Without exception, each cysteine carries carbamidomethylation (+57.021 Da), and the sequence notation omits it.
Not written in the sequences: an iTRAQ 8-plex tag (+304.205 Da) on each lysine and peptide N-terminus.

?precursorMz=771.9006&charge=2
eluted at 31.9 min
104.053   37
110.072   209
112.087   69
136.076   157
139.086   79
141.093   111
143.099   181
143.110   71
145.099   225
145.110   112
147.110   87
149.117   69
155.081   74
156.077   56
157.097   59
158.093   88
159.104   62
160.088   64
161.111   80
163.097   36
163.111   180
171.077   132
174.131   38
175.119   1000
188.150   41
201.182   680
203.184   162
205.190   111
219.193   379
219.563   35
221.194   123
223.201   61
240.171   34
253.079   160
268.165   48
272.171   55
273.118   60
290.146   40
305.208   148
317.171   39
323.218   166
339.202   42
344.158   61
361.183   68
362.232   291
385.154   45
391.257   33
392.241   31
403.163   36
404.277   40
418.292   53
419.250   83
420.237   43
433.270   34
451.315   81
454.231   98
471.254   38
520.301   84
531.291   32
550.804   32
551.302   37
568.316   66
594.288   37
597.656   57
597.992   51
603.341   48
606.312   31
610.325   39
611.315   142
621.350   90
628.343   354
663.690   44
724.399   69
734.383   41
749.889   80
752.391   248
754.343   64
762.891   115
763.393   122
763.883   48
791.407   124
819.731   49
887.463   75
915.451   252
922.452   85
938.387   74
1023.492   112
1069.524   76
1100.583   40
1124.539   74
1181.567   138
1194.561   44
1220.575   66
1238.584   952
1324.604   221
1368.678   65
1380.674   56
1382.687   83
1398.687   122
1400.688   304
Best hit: GGTTMYPGLADR
Assignment confidence: tentative
Competing matches: GGTTMYPGIADR [tentative]
Neutral mass: 1541.787 Da
Identified fragments, assuming the first: M immonium (104.053), R-NH3 immonium (112.087), Y immonium (136.076), y1-NH3 (158.093), y1 (175.119), internal-PGL (268.165), y2-NH3 (273.118), y2 (290.146), internal-PGLA (339.202), y3-NH3 (344.158), y3 (361.183), b1 (362.232), a2 (391.257), b2 (419.250), internal-PGLAD (454.231), b3 (520.301), y5 (531.291), b4-H2O (603.341), y6-H2O (610.325), y6-NH3 (611.315), b4 (621.350), y6 (628.343), a5 (724.399), b5-H2O (734.383), b5 (752.391), parent-H2O²⁺ (762.891), parent-NH3²⁺ (763.393), y7 (791.407), a6 (887.463), b6 (915.451), y8 (922.452), y9 (1023.492), b8 (1069.524), y10 (1124.539), y11 (1181.567), b11 (1368.678)

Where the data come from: Sample species: Penaeus vannamei. Digestion: trypsin. The instrument in this experiment was Q Exactive HF.